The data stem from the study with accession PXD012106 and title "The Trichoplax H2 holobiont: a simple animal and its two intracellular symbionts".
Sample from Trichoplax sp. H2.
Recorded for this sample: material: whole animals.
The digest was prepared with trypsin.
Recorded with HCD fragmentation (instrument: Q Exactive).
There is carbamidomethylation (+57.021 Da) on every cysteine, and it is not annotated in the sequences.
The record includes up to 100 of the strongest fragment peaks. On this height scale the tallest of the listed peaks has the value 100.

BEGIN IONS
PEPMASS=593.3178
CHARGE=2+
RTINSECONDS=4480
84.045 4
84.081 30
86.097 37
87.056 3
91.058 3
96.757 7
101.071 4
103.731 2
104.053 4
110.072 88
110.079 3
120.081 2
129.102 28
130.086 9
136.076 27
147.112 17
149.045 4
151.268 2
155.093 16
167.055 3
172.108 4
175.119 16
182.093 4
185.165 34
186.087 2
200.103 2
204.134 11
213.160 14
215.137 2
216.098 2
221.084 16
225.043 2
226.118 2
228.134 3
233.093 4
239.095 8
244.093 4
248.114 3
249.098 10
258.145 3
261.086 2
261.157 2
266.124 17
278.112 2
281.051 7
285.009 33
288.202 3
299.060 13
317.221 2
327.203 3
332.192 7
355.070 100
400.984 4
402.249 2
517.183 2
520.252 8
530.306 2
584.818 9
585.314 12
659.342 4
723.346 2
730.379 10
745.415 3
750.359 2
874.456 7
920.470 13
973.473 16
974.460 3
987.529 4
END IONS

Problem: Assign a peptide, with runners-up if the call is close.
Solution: VINEAEQNLR
Match confidence: probable, 90%

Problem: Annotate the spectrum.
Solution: y1 175.12; y2 288.20; y3 402.25; y4 530.31; y5 659.34; y6 730.38; y8 973.47; b2 213.16; b3 327.20; a2 185.17; imm. E-H2O 84.05; imm. L/I 86.10; imm. N 87.06; imm. Q 101.07

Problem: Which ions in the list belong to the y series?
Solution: y1, y2, y3, y4, y5, y6 and y8.